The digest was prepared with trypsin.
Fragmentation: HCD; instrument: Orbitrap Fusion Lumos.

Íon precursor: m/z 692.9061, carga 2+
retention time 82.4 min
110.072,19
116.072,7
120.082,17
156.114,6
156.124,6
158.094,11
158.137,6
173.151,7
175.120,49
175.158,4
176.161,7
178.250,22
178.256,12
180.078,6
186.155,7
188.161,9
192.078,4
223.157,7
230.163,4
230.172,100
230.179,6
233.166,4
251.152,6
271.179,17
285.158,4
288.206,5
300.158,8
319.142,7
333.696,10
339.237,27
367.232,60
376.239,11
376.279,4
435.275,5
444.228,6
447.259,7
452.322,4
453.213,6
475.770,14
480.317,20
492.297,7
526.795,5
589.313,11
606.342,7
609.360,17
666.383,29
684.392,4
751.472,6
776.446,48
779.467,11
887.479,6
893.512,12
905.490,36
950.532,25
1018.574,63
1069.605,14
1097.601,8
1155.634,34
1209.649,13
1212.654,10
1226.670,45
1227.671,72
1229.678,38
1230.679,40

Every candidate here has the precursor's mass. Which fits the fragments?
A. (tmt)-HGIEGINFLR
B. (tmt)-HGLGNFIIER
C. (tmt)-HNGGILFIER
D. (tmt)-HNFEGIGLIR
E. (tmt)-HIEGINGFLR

E

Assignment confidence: 0.99
Fragment matches:
110.072: immonium H
120.082: immonium F
158.094: y1-NH3+
175.120: y1+
230.172: tag ion
271.179: y2-NH3+
285.158: int. GIN
288.206: y2+
300.158: int. IEG
319.142: int. NGF
339.237: a1+
367.232: b1+
435.275: y3+
447.259: b6++
452.322: a2+
475.770: b7++
480.317: b2+
492.297: y4+
589.313: y5-NH3+
606.342: y5+
609.360: b3+
666.383: b4+
684.392: p-NH3++
751.472: a5+
776.446: y7+
779.467: b5+
887.479: y8-H2O+
893.512: b6+
905.490: y8+
950.532: b7+
1018.574: y9+
1069.605: a8+
1097.601: b8+